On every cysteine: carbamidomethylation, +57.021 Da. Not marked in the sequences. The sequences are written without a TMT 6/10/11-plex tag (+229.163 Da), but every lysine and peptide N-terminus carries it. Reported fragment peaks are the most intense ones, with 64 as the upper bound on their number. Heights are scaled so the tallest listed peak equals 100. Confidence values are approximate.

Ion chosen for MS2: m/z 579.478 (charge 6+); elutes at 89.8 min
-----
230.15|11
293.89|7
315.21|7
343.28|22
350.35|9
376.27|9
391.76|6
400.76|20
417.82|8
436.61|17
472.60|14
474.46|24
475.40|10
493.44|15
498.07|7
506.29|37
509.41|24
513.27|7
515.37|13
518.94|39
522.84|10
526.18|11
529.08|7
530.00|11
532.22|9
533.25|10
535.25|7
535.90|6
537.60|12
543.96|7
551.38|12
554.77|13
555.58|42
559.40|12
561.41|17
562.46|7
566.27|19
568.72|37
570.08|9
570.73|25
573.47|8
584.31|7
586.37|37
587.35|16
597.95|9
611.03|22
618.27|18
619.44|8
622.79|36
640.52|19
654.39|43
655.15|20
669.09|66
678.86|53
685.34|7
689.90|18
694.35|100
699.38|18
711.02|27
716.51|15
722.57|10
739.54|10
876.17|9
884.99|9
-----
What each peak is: 376.27 y1, 513.27 y2, 584.31 y3, 417.82 y5²⁺, 518.94 y7²⁺, 611.03 y9²⁺, 654.39 y10²⁺, 711.02 y11²⁺, 568.72 y14³⁺, 694.35 y17³⁺, 515.37 b3, 586.37 b4, 699.38 b5, 884.99 b15²⁺, 587.35 b4 iso1
Peptide candidates:
#1 VADALTNAVAHVDDM[+15.9949]PN[+0.9840]ALSALSDLHAHK [possible]
#2 VADALTN[+0.9840]AVAHVDDM[+15.9949]PNALSALSDLHAHK [unlikely]
#3 VADALTNAVAHVDDM[+15.9949]PNALSALSDLHAHK picked at isotope +1 [unlikely]
From protein: Hemoglobin subunit alpha (HBA1, P69905)
Protein positions: 63-91
Protein's organism: Homo sapiens
Measured neutral mass: 3470.824 Da

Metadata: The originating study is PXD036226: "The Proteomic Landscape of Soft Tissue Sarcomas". Taxon: Homo sapiens. Sample conditions: material: formalin-fixed paraffin-embedded tumour tissue; clinical group: soft tissue sarcoma; mixed: 10 sarcoma patient samples plus pooled reference; fraction: high-pH fraction 05. The protease used was trypsin. How were the spectra acquired? On Orbitrap Fusion Lumos, using CID. Fragment masses are of low resolution, good to about 0.5 m/z.